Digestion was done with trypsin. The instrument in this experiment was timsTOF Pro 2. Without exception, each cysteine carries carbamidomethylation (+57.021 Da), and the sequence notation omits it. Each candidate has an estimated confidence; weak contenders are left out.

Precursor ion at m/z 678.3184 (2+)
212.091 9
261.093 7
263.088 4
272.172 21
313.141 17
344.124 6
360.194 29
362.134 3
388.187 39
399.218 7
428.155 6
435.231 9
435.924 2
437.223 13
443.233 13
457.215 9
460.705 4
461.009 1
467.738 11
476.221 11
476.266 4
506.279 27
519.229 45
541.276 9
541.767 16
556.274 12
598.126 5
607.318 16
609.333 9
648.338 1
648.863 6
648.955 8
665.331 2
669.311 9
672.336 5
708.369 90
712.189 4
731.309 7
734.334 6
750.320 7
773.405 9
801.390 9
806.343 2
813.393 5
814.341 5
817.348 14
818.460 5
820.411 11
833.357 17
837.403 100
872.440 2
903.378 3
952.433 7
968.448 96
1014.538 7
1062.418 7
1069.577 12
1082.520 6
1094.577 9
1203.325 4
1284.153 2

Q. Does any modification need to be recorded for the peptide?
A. Yes, this peptide carries cyclisation to pyroglutamate on the N-terminus.

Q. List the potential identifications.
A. (-17.03)-QYIMETTAYPR
Certainty: 99%

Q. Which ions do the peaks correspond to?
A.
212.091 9 none
261.093 7 internal-ME
263.088 4 none
272.172 21 y2
313.141 17 none
344.124 6 none
360.194 29 a3
362.134 3 none
388.187 39 b3
399.218 7 none
428.155 6 none
435.231 9 y3
435.924 2 none
437.223 13 none
443.233 13 none
457.215 9 none
460.705 4 none
461.009 1 none
467.738 11 none
476.221 11 y8-NH3++
476.266 4 none
506.279 27 y4
519.229 45 b4
541.276 9 y9++
541.767 16 none
556.274 12 none
598.126 5 none
607.318 16 y5
609.333 9 none
648.338 1 none
648.863 6 none
648.955 8 none
665.331 2 none
669.311 9 parent-H2O++
672.336 5 none
708.369 90 y6
712.189 4 none
731.309 7 b6-H2O
734.334 6 none
750.320 7 none
773.405 9 none
801.390 9 none
806.343 2 none
813.393 5 none
814.341 5 none
817.348 14 none
818.460 5 none
820.411 11 none
833.357 17 none
837.403 100 y7
872.440 2 none
903.378 3 b8-H2O
952.433 7 none
968.448 96 y8
1014.538 7 none
1062.418 7 none
1069.577 12 none
1082.520 6 none
1094.577 9 none
1203.325 4 none
1284.153 2 none

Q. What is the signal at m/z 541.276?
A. The ion y9++ accounts for m/z 541.276: the last 9 residues (IMETTAYPR), charge 2+.

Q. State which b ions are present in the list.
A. b3 and b4.

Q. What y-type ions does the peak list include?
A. y2, y3, y4, y5, y6, y7, y8 and y9.